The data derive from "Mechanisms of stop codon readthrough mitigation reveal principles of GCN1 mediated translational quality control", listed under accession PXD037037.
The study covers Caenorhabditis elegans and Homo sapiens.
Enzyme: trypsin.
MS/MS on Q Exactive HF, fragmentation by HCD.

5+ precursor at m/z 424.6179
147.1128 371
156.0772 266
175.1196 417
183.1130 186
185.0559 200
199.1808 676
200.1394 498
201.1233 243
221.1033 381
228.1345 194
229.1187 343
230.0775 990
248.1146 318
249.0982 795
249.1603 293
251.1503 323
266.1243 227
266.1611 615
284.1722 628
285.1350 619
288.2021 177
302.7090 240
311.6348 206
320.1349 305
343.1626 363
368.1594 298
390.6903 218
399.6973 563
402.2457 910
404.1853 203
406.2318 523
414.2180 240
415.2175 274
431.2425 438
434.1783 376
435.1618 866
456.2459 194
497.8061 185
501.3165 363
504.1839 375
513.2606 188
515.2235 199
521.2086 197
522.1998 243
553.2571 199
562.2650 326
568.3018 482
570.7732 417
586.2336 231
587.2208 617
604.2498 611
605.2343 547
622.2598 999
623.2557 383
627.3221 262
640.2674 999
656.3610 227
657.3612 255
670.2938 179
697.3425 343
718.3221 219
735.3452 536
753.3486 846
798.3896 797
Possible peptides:
1) QHADSTIIIDNLTEHFHK: 99%
PTMs: none
Calculated mass: 2118.0494 Da
Bond coverage: 13 of 17
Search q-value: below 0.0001
Protein's organism: Caenorhabditis elegans
Measured neutral mass: 2118.053 Da
Peak labels:
b(6)-18: 622.26
b(6): 640.27
int(DN): 230.08
b(4)-17: 435.16
b(7): 753.35
y(6): 798.39
b(2)-17: 249.10
y(2): 284.17
int(HF): 285.14
y(2)-18: 266.16
y(6)^2+: 399.70
b(7)-18: 735.35
int(NL-28): 200.14
y(4): 568.30
y(3): 431.24
y(9)^2+: 570.77
b(4)-18: 434.18
y(1): 147.11
int(IDN): 343.16
y(5): 697.34
int(ID): 229.12
y(9)-17^2+: 562.27
b(2)-18: 248.11
b(3)-17: 320.13
int(TEH): 368.16
y(10)^2+: 627.32
int(ID-28): 201.12
b(5)-17: 522.20
y(3)-17: 414.22
b(2): 266.12
y(6)-18^2+: 390.69
b(6)-18^2+: 311.63
int(TEHF): 515.22
b(5)-18: 521.21
y(7)^2+: 456.25
int(NL): 228.13
y(8)^2+: 513.26